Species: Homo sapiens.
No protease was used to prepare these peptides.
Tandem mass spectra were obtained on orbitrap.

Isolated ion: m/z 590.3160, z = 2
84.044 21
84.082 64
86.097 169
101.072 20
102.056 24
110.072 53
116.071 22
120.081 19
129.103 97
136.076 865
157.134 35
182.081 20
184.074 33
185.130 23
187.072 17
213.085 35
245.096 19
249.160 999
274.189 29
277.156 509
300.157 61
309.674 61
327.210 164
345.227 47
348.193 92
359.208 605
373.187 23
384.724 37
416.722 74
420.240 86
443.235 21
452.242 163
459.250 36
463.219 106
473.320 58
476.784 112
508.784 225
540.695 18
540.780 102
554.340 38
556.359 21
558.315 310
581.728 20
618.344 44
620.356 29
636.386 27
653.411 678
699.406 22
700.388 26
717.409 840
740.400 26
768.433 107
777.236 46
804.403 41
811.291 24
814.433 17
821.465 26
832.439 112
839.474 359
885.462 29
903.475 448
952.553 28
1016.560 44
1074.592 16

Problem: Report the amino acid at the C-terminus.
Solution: Valine, i.e. V.

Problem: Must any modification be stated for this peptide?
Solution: Yes, it bears oxidation on M6.

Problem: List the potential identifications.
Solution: YLADPM[Oxidation]KARV
Confidence in the match: very strong, 99%

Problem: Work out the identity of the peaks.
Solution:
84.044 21 none
84.082 64 imm K-NH3
86.097 169 imm L/I
101.072 20 none
102.056 24 none
110.072 53 none
116.071 22 none
120.081 19 none
129.103 97 none
136.076 865 imm Y
157.134 35 int(LA-CO)
182.081 20 none
184.074 33 none
185.130 23 int(LA)
187.072 17 int(AD)
213.085 35 none
245.096 19 int(PM[Oxidation])
249.160 999 a2
274.189 29 y2
277.156 509 b2
300.157 61 int(LAD)
309.674 61 none
327.210 164 y6-CH4SO++
345.227 47 y3
348.193 92 b3
359.208 605 y6++
373.187 23 none
384.724 37 y7-CH4SO++
416.722 74 y7++
420.240 86 y8-CH4SO++
443.235 21 y8-H2O++
452.242 163 y8++
459.250 36 none
463.219 106 b4
473.320 58 y4
476.784 112 y9-CH4SO++
508.784 225 y9++
540.695 18 none
540.780 102 none
554.340 38 none
556.359 21 y5-CH4SO
558.315 310 prec-CH4SO++
581.728 20 none
618.344 44 none
620.356 29 y5
636.386 27 none
653.411 678 y6-CH4SO
699.406 22 none
700.388 26 y6-NH3
717.409 840 y6
740.400 26 none
768.433 107 none
777.236 46 none
804.403 41 none
811.291 24 none
814.433 17 y7-H2O
821.465 26 none
832.439 112 y7
839.474 359 y8-CH4SO
885.462 29 y8-H2O
903.475 448 y8
952.553 28 none
1016.560 44 y9
1074.592 16 none

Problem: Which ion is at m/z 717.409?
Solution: m/z 717.409 is assigned as y6, that is, the last 6 residues (PMKARV), charge 1+.

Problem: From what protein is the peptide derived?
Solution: Signal recognition particle 9 kDa protein (SRP9, P49458), residues 18 to 27.

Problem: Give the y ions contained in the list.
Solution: y2, y3, y4, y5, y6, y7, y8 and y9.